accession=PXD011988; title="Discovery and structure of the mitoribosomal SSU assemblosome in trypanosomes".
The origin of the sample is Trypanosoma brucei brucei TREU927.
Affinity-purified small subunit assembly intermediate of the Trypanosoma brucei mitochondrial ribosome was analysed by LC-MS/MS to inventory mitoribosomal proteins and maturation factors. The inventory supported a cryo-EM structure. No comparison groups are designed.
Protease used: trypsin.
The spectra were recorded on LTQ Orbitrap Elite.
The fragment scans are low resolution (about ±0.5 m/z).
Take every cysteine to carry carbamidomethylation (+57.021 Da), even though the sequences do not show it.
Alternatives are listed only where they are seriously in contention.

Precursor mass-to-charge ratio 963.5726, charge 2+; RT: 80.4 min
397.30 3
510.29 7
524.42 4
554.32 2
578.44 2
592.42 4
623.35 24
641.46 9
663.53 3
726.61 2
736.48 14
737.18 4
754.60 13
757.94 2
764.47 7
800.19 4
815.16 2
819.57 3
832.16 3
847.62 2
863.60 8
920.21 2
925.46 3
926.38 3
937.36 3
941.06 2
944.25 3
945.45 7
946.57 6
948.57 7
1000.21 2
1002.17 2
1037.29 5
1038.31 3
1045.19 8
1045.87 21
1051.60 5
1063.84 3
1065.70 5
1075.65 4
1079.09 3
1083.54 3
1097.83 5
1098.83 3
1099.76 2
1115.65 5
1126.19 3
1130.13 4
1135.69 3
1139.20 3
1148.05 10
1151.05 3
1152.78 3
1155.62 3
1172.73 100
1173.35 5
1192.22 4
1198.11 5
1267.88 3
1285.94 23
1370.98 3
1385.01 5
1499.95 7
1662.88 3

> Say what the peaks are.
592.42 [y5]; 663.53 [y6]; 764.47 [y7]; 863.60 [y8]; 1075.65 [y10]; 1172.73 [y11]; 1285.94 [y12]; 1385.01 [y13]; 1499.95 [y14]; 800.19 [y15++]; 641.46 [b6]; 754.60 [b7]; 1063.84 [b10]; 1267.88 [y12-H2O]; 524.42 [b5-H2O]; 623.35 [b6-H2O]; 736.48 [b7-H2O]; 1045.87 [b10-H2O]; 726.61 [a7]

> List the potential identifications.
  LITVDVLPIVVTACATLK - near certain, 99%

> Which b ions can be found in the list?
b6, b7 and b10.

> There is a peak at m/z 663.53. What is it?
The annotation at m/z 663.53 is y6, which stands for the last 6 residues (ACATLK), charge 1+.

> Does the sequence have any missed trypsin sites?
Zero missed sites.